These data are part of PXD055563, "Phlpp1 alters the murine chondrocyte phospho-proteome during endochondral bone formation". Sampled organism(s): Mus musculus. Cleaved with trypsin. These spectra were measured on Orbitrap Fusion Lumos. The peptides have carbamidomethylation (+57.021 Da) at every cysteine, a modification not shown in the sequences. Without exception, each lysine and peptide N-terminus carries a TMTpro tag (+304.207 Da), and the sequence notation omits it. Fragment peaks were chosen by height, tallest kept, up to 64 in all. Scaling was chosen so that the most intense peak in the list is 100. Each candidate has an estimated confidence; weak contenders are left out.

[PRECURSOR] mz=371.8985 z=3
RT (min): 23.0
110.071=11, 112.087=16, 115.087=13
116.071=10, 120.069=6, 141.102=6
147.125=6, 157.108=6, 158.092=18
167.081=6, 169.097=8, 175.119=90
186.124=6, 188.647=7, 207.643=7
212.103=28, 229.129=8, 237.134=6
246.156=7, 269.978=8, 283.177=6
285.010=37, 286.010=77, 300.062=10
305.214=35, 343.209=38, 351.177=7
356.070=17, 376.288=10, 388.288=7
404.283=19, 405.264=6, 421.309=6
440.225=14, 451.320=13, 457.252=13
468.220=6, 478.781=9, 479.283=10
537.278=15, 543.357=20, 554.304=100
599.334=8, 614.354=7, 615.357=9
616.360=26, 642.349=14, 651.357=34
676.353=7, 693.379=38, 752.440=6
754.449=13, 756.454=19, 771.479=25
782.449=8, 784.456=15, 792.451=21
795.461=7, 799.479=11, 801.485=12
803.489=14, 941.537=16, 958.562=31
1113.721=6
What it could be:
1) VRPNPAR (99%)
Modified residues: only the fixed ones; Formula: C42[13C]7H85N15[15N]2O12; Bond coverage: 6 of 6; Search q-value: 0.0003; Protein match: N-terminal kinase-like protein (Scyl1, Q9EQC5); Protein's organism: Mus musculus; Stretches of unproven order: none
Peak labels:
imm. R-NH3: 112.087
y1-H2O: 157.108
y1-NH3: 158.092
y1: 175.119
y4^2: 229.129
y2: 246.156
intact tag: 305.214
y3: 343.209
a1: 376.288
b1: 404.283
y4-NH3: 440.225
y4: 457.252
y5-NH3: 537.278
b2-NH3: 543.357
y5: 554.304
y6-NH3: 693.379
b4-NH3: 754.449
b4: 771.479